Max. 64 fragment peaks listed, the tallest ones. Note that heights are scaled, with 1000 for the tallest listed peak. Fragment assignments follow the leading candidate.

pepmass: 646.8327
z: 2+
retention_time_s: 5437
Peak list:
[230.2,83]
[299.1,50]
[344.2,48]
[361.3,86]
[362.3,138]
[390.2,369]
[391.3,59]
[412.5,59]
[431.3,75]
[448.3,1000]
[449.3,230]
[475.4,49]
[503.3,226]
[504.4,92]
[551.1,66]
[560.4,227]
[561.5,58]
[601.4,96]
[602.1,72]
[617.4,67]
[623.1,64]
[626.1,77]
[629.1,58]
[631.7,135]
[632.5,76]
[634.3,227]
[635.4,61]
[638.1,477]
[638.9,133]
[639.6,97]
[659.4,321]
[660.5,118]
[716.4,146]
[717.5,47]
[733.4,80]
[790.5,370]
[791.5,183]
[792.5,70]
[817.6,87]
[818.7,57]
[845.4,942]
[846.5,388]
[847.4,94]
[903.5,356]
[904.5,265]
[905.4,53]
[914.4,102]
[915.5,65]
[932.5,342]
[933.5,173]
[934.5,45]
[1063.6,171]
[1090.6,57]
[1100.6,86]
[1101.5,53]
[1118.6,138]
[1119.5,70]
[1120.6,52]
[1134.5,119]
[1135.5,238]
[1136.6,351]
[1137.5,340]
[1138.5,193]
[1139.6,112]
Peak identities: y2-NH3 = 344.2 | y2 = 361.3 | a1 = 362.3 | b1 = 390.2 | b1 13C = 391.3 | y3-NH3 = 431.3 | y3 = 448.3 | y3 13C = 449.3 | a2 = 475.4 | b2 = 503.3 | b2 13C = 504.4 | b3 = 560.4 | b3 13C = 561.5 | y5-NH3 = 617.4 | y5 = 634.3 | y5 13C = 635.4 | precursor-H2O++ = 638.1 | b4 = 659.4 | b4 13C = 660.5 | b5 = 716.4 | b5 13C = 717.5 | y6 = 733.4 | y7 = 790.5 | y7 13C = 791.5 | b6 = 845.4 | b6 13C = 846.5 | y8 = 903.5 | y8 13C = 904.5 | b7-H2O = 914.4 | b7 = 932.5 | b7 13C = 933.5 | a8 = 1090.6 | b8-H2O = 1100.6 | b8-H2O 13C = 1101.5 | b8 = 1118.6 | b8 13C = 1119.5
Proposed peptide: (tmt)-C(cam)LGVGESWR
Confidence: firm, 99%
PTMs: a TMT 6/10/11-plex tag on the N-terminus and carbamidomethylation on C1; Molecular formula: C53[13C]4H90N15[15N]O16S; Precursor mass error: -2.9 ppm; Intensity explained: 71%; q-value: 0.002; Protein: Ubiquitin carboxyl-terminal hydrolase (UCHL1, A0A671YXK2)

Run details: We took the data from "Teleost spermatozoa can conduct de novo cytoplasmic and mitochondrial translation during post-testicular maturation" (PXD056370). Source species: Sparus aurata. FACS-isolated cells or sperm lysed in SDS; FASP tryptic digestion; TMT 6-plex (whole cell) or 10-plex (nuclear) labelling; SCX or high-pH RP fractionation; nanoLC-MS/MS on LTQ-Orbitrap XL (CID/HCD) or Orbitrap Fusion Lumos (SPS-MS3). Enzymatic digestion was performed using trypsin. How were the ions fragmented? By CID. MS2 resolution: low (0.5 m/z tolerance).